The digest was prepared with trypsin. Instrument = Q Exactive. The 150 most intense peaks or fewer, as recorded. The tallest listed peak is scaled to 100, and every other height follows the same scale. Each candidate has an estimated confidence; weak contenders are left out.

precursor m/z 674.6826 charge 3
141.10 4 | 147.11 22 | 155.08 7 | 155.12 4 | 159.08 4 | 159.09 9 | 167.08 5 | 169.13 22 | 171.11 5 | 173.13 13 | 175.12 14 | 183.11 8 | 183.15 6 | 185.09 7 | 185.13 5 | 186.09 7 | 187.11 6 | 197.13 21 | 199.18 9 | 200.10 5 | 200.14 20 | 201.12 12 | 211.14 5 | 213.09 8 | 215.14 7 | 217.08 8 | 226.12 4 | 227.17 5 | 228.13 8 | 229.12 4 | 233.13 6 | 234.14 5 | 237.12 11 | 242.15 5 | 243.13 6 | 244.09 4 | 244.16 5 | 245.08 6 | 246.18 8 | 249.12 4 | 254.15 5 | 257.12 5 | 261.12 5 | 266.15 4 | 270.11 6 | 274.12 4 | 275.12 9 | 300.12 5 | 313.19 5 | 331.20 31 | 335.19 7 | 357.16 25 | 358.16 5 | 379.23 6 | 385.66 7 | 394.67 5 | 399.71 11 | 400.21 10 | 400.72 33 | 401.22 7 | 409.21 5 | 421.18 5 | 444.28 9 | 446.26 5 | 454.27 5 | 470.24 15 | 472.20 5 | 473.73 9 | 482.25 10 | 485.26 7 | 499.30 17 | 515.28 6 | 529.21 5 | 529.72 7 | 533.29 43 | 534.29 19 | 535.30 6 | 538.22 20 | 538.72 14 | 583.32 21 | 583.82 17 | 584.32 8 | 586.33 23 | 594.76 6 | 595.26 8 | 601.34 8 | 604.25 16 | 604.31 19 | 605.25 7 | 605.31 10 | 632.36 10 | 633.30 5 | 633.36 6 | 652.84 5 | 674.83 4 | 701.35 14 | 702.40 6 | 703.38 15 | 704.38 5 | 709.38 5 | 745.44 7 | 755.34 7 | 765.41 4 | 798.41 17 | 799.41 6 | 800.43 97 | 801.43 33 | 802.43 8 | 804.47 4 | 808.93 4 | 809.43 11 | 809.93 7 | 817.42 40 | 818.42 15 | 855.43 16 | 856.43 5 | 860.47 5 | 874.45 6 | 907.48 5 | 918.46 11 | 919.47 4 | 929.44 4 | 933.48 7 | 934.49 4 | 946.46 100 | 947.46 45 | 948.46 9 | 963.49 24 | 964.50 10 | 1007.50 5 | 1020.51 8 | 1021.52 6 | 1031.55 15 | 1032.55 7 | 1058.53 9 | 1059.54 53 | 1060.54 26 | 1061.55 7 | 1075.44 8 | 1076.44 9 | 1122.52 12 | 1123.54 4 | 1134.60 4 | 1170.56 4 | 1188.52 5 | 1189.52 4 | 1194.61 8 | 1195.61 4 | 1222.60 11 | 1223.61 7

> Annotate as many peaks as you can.
147.11 y1+ | 234.14 y2+ | 331.20 y3+ | 444.28 y4+ | 604.31 y5+ | 703.38 y6+ | 800.43 y7+ | 400.72 y7++ | 963.49 y8+ | 482.25 y8++ | 454.27 b4+ | 601.34 b5+ | 817.42 b7+ | 409.21 b7++ | 946.46 b8+ | 473.73 b8++ | 1059.54 b9+ | 1222.60 b10+ | 313.19 y3-H2O+ | 701.35 b12-NH3++ | 918.46 a8+ | 1031.55 a9+ | 1194.61 a10+ | 167.08 internal PS-H2O | 169.13 internal PV-CO | 173.13 internal VT-CO | 183.11 internal VT-H2O | 183.15 internal LP-CO | 185.09 internal PS | 197.13 internal PV | 201.12 internal VT | 211.14 internal LP | 215.14 internal EI-CO | 217.08 internal TD | 233.13 internal YP-CO | 243.13 internal EI | 245.08 internal DE | 249.12 internal TF | 261.12 internal YP | 274.12 internal C[Carbamidomethyl]L | 357.16 internal PVC[Carbamidomethyl] | 358.16 internal DEI | 470.24 internal PVC[Carbamidomethyl]L | 401.22 y7++ 13C | 605.31 y5+ 13C | 704.38 y6+ 13C | 801.43 y7+ 13C | 802.43 y7+ 13C2 | 818.42 b7+ 13C | 919.47 a8+ 13C | 947.46 b8+ 13C | 948.46 b8+ 13C2 | 964.50 y8+ 13C | 1032.55 a9+ 13C | 1060.54 b9+ 13C | 1061.55 b9+ 13C2 | 1195.61 a10+ 13C | 1223.61 b10+ 13C

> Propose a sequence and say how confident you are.
RPVTFTDEIYPVC[Carbamidomethyl]LPSK [very high]
Looks chimeric with: HHAEEPSATDLLAGQLSSDVVPTSTK, charge 4, m/z 673.34; its peaks: 275.12 b2+ | 335.19 y3+ | 533.29 y5+ | 604.25 b5+ | 632.36 y6+ | 933.48 y9+ | 1020.51 y10+ | 1075.44 b10+ | 1188.52 b11+